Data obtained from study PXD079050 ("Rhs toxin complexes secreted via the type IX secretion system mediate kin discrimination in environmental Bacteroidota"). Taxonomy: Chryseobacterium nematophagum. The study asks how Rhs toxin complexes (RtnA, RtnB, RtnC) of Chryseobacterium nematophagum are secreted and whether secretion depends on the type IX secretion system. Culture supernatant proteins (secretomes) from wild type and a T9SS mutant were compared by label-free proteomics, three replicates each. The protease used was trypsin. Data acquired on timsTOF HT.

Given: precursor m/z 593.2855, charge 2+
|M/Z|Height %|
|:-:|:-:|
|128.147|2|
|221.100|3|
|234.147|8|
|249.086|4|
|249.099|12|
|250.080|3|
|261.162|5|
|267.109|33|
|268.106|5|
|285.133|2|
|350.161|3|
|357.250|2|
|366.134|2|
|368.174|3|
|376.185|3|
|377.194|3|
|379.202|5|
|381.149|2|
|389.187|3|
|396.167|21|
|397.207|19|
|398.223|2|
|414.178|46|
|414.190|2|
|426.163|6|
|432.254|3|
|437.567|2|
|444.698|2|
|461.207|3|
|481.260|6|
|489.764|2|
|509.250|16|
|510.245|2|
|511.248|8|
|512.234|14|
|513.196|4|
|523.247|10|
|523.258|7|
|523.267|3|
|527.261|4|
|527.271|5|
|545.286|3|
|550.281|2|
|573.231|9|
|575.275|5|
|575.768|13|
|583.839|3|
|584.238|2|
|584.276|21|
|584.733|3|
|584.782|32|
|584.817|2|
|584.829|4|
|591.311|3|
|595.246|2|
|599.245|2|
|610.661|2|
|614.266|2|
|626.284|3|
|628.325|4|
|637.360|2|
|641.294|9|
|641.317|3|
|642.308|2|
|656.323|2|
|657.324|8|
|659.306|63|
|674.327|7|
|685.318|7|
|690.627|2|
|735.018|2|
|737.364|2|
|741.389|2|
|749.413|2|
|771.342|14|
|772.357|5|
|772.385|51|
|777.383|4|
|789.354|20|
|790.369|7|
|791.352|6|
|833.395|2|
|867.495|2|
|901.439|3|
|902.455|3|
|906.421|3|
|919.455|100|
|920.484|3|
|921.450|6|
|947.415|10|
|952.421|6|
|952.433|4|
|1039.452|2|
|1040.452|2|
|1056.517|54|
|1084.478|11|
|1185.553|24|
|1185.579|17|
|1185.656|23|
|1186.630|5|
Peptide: EHFIFDYSK (prob. 99%)
PTMs: none; Mass error: +5.2 ppm; Bonds covered: 8 of 8; Protein: Glucose-6-phosphate isomerase (pgi, A0A3M7TDS9); Protein's organism: Chryseobacterium nematophagum; Precursor neutral mass: 1184.556 Da; Order taken from the database: none
Fragment assignments: 234.147 y2; 249.099 b2-H2O; 267.109 b2; 285.133 int(HF); 376.185 int(IFD); 379.202 y3-H2O; 396.167 b3-H2O; 397.207 y3; 414.178 b3; 426.163 int(FDY); 509.250 b4-H2O; 512.234 y4; 513.196 int(FDYS); 523.258 int(FIFD); 527.261 b4; 545.286 int(HFIF); 584.276 p-H2O^2+; 641.294 y5-H2O; 656.323 b5-H2O; 659.306 y5; 674.327 b5; 771.342 b6-H2O; 772.385 y6; 789.354 b6; 901.439 y7-H2O; 919.455 y7; 952.421 b7; 1039.452 b8; 1040.452 b8 isotope; 1056.517 y8; 1185.553 p